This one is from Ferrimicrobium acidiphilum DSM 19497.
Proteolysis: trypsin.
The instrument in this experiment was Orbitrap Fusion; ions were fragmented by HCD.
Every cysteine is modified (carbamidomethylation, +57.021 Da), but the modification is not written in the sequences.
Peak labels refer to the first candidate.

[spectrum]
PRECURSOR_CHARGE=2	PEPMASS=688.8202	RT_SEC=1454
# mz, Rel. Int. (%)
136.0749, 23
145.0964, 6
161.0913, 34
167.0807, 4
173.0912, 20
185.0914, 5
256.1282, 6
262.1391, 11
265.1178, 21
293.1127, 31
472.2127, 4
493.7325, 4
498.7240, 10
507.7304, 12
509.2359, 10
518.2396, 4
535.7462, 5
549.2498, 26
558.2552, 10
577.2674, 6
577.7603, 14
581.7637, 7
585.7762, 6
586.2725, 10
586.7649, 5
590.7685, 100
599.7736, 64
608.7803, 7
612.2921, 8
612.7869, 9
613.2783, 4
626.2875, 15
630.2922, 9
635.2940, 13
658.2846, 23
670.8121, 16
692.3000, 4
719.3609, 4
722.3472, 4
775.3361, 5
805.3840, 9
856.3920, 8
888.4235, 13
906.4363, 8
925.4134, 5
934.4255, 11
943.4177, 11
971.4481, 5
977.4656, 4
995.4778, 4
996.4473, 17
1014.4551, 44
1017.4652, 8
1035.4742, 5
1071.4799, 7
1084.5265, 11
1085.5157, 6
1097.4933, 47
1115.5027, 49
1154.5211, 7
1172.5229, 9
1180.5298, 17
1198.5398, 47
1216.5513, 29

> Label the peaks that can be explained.
y2 +AA 161.0913, y3 +T 262.1391, y8 719.3609, y10 +DH 971.4481, y11 +I 1084.5265, b2 +YE 293.1127, b5 +IDH 658.2846, b7 +PT 856.3920, b8 +S 943.4177, b8++ 472.2127, b9 +A 1014.4551, b9++ 507.7304, b10 +T 1115.5027, b10++ 558.2552, b11 +T 1216.5513, b11++ 608.7803, b8-H2O 925.4134, b9-H2O 996.4473, b9-H2O++ 498.7240, b10-H2O 1097.4933, b10-H2O++ 549.2498, b11-H2O 1198.5398, b11-H2O++ 599.7736, b12-H2O++ 635.2940, a2 265.1178, a5 630.2922, internal-AT-CO 145.0964, internal-AT 173.0912, immonium Y 136.0749

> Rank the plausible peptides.
YEIDHPTSATTAA
Confidence: 99%

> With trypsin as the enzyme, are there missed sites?
No site was missed.

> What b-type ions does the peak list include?
b2, b5, b7, b8, b9, b10 and b11.